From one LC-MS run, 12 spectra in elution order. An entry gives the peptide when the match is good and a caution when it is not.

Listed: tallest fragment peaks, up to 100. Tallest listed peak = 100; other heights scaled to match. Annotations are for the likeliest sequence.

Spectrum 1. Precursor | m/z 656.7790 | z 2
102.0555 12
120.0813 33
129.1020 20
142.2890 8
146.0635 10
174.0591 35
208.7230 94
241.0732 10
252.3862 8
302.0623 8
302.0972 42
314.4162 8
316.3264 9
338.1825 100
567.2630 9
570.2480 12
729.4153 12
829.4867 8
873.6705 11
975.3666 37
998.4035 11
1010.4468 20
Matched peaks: 102.06: immonium E, 146.06: a(1), 174.06: b(1), 338.18: y(2), 567.26: y(4), 570.25: y(9)^2, 975.37: b(8), 1010.45: y(8)
Putative IDs:
1. [Acetyl]-MEGEEKNDYR (probable, 90%)
Calculated mass: 1311.5401 Da

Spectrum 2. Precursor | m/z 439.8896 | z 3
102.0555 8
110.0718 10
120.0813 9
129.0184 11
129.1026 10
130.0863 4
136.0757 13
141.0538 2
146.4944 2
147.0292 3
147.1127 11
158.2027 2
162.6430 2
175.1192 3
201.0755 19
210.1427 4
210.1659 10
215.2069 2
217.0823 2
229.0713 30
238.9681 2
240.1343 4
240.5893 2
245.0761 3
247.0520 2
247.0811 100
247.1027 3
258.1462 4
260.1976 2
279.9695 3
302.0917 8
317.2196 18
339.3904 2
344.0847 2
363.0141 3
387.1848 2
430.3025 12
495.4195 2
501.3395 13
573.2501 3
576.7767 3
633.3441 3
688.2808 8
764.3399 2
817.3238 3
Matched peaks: 102.06: immonium E, 129.10: y(1)-18, 130.09: y(1)-17, 147.11: y(1), 240.13: b(2)-18, 258.15: b(2), 260.20: y(2), 317.22: y(3), 387.18: b(3), 430.30: y(4), 501.34: y(5), 573.25: b(5), 688.28: b(6), 817.32: b(7)
Putative IDs:
1. KEEGEDEAIGLK (secure, 99%)
Calculated mass: 1316.6460 Da

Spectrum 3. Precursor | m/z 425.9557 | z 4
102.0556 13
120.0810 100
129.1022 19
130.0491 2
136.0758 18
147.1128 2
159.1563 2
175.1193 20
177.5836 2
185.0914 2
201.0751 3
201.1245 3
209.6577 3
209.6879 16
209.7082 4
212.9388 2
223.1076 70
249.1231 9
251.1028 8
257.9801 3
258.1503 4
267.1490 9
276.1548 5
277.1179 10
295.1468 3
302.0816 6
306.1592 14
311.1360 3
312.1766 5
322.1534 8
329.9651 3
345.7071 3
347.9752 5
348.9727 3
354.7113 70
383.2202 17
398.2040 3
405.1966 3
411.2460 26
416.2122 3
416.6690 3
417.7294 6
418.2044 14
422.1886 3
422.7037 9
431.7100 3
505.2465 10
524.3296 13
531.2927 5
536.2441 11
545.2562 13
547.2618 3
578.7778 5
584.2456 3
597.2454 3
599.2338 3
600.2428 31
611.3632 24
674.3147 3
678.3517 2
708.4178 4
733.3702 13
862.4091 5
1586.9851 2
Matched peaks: 102.06: immonium E, 120.08: immonium F, 129.10: y(1)-18, 147.11: y(1), 267.15: y(4)^2, 276.15: y(2), 398.20: b(4)-18, 405.20: y(3), 416.21: b(4), 422.70: y(7)-18^2, 431.71: y(7)^2, 505.25: y(8)^2, 545.26: b(5), 578.78: y(9)^2, 674.31: b(6)-18, 733.37: y(6), 862.41: y(7)
Putative IDs:
1. KTEGEFFEAEKEEK (secure, 99%)
Calculated mass: 1699.7941 Da

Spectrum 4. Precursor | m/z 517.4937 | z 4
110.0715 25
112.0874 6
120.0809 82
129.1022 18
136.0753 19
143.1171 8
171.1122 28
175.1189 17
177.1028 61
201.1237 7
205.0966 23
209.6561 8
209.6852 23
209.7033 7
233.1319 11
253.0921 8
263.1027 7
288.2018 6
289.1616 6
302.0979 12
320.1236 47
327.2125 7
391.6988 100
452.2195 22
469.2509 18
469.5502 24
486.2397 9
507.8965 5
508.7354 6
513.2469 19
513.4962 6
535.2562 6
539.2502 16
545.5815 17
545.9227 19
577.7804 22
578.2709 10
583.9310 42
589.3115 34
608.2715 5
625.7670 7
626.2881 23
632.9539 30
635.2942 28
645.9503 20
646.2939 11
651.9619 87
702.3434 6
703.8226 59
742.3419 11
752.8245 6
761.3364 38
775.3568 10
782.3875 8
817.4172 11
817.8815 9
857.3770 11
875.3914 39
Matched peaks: none made
Putative IDs: unknown

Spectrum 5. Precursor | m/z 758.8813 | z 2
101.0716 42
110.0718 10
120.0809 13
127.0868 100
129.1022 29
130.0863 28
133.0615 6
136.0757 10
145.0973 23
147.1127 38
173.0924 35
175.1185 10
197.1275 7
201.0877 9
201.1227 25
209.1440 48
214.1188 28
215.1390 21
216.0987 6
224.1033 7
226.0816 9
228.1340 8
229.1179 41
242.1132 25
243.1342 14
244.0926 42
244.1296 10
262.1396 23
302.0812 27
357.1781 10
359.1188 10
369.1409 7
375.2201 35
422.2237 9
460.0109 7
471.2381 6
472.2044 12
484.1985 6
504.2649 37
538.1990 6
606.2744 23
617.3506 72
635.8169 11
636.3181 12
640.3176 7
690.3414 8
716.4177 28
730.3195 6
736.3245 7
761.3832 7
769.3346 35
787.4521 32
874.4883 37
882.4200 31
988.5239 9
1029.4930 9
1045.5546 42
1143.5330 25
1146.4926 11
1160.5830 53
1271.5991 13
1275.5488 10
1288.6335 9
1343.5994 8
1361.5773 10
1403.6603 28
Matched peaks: 101.07: immonium Q, 129.10: y(1)-18, 130.09: y(1)-17, 147.11: y(1), 201.12: a(2), 215.14: internal LE-28, 216.10: internal DQ-28, 229.12: b(2), 243.13: internal LE, 244.09: internal DQ, 244.13: y(2)-18, 262.14: y(2), 357.18: b(3), 359.12: internal DQD, 375.22: y(3), 472.20: b(4), 504.26: y(4), 617.35: y(5), 635.82: y(12)-18^2, 636.32: y(12)-17^2, 716.42: y(6), 787.45: y(7), 874.49: y(8), 988.52: y(9), 1045.55: y(10), 1160.58: y(11), 1271.60: y(12)-17, 1288.63: y(12), 1403.66: y(13)
Putative IDs:
1. IDQDGNSAVLELDK (secure, 99%)
Calculated mass: 1515.7417 Da

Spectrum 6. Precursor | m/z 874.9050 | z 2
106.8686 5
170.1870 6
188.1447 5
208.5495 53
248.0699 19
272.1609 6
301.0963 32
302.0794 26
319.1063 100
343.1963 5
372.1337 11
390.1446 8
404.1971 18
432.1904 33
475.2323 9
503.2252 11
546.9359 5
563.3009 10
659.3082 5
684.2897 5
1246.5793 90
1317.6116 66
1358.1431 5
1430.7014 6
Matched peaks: 248.07: b(2), 272.16: internal SAI, 301.10: b(3)-18, 319.11: b(3), 343.20: internal SAIA, 404.20: a(4), 432.19: b(4), 475.23: a(5), 503.23: b(5), 563.30: y(5), 659.31: y(12)^2, 1246.58: y(11), 1317.61: y(12), 1430.70: y(13)
Putative IDs:
1. C[Carbamidomethyl]SAIAPDDDQISSLEK (probable, 90%)
Calculated mass: 1747.7934 Da

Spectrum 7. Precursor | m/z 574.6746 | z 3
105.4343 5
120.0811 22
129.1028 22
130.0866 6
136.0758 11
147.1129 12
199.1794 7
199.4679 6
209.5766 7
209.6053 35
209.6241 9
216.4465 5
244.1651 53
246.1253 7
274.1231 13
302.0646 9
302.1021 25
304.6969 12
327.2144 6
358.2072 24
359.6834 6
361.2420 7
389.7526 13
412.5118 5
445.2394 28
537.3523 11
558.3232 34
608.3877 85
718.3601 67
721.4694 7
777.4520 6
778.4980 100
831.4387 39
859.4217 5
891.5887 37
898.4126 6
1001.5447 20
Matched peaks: 129.10: y(1)-18, 130.09: y(1)-17, 147.11: y(1), 244.17: y(2), 246.13: internal LC[Carbamidomethyl]-28, 274.12: internal LC[Carbamidomethyl], 304.70: b(6)^2, 327.21: b(3), 358.21: y(3), 359.68: y(6)^2, 361.24: b(7)^2, 389.75: b(8)^2, 445.24: y(4), 537.35: b(5), 558.32: y(5), 608.39: b(6), 718.36: y(6), 721.47: b(7), 778.50: b(8), 831.44: y(7), 891.59: b(9), 1001.54: y(9)
Putative IDs:
1. RAVPLALGLLC[Carbamidomethyl]ISNPK (secure, 99%)
Calculated mass: 1721.0022 Da

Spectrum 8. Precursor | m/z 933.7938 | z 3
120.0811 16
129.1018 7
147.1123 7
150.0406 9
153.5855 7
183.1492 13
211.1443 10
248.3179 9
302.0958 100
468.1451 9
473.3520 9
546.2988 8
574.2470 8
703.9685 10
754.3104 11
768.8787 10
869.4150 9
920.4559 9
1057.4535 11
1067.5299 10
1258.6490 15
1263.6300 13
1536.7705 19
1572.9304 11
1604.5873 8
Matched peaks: 120.08: immonium F, 129.10: y(1)-18, 147.11: y(1), 768.88: y(13)^2, 920.46: y(8), 1067.53: y(9), 1263.63: b(11), 1536.77: y(13)
Putative IDs:
1. IM[Oxidation]KEEAFGPIMPIMQFSTDEEVIK (outside chance, 30%)
2. IMKEEAFGPIM[Oxidation]PIMQFSTDEEVIK (outside chance, 30%)
3. none of these (uncertain, 40%)
The fragments leave the site open.

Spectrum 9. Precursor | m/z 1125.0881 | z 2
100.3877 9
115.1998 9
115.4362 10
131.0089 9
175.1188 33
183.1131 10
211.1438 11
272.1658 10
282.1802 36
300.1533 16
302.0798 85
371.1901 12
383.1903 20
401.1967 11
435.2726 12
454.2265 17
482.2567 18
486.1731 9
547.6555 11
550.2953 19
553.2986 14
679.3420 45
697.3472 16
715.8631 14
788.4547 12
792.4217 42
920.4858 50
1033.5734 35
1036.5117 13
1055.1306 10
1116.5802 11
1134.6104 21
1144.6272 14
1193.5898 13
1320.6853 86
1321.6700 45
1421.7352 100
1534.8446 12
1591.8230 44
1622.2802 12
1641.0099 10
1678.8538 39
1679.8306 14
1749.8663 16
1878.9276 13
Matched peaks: 175.12: y(1), 183.11: b(2)-18, 282.18: b(3)-18, 300.15: internal VAE, 371.19: internal QIE, 435.27: y(3), 482.26: b(5)-18, 550.30: y(4), 553.30: b(6)-18, 679.34: y(5), 697.35: b(8)-18, 792.42: y(6), 920.49: y(7), 1033.57: y(8), 1116.58: p-17^2, 1134.61: y(9), 1320.69: y(11), 1421.74: y(12), 1591.82: y(14), 1678.85: y(15), 1878.93: y(17)
Putative IDs:
1. VTVAEASGLTGETIQIEDFIR (secure, 99%)
Calculated mass: 2248.1587 Da

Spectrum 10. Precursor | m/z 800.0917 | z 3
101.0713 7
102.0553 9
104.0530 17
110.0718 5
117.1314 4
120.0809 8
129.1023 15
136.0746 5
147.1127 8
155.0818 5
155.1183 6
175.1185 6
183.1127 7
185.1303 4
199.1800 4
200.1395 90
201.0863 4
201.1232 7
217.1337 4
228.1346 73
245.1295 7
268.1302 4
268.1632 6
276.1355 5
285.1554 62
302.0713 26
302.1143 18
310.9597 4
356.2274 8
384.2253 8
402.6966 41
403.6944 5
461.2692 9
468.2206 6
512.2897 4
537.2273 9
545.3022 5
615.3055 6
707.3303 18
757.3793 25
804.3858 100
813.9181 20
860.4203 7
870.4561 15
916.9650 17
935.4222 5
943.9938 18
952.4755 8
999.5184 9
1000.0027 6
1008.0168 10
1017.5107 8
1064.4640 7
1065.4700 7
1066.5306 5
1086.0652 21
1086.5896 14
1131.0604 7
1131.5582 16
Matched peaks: 101.07: immonium Q, 110.07: immonium H, 120.08: immonium F, 129.10: y(1)-18, 147.11: y(1), 183.11: internal SL-18, 200.14: a(2), 201.12: internal SL, 228.13: b(2), 268.13: b(3)-17, 276.14: internal QF, 285.16: b(3), 356.23: a(4), 384.23: b(4), 461.27: y(4), 512.29: b(5), 757.38: y(14)^2, 813.92: y(15)^2, 870.46: y(16)^2, 943.99: y(17)^2, 999.52: y(18)-17^2, 1008.02: y(18)^2, 1017.51: b(19)-18^2, 1086.07: y(20)^2
Putative IDs:
1. NLGVQFLLGDLDDHTSLVNSIK (probable, 90%)
Calculated mass: 2397.2540 Da

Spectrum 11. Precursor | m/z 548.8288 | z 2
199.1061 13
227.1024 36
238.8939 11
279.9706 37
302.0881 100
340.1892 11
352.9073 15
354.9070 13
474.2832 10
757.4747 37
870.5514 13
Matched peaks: 199.11: a(2), 227.10: b(2), 340.19: b(3), 757.47: y(6), 870.55: y(7)
Putative IDs:
1. EPLWKPKAK (probable, 85%)
2. none of these (outside chance, 15%)
Calculated mass: 1095.6441 Da

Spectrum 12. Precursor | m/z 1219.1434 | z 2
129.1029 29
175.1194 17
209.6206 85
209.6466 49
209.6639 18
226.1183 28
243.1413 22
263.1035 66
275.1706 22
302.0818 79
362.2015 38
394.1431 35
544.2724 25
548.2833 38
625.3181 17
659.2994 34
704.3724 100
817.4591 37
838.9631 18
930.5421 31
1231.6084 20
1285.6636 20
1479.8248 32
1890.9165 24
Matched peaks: 129.10: y(1)-18, 226.12: b(2)-17, 243.14: b(2), 275.17: y(2), 362.20: y(3), 544.27: b(5), 548.28: y(4), 659.30: b(6), 704.37: y(6), 817.46: y(7), 930.54: y(8), 1479.82: y(13)
Putative IDs:
1. NKSDVDGELTTAYLLLGVWSQK (probable, 90%)
Calculated mass: 2436.2537 Da

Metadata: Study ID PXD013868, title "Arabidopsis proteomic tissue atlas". This sample is of Arabidopsis thaliana origin. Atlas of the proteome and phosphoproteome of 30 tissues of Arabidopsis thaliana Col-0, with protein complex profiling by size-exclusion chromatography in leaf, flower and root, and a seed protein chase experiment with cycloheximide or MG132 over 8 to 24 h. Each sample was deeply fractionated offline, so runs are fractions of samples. Sample conditions: strain: Columbia-0; genotype: wild type. Proteins were proteolysed with trypsin. Spectra were acquired by HCD fragmentation; the instrument was Q Exactive HF.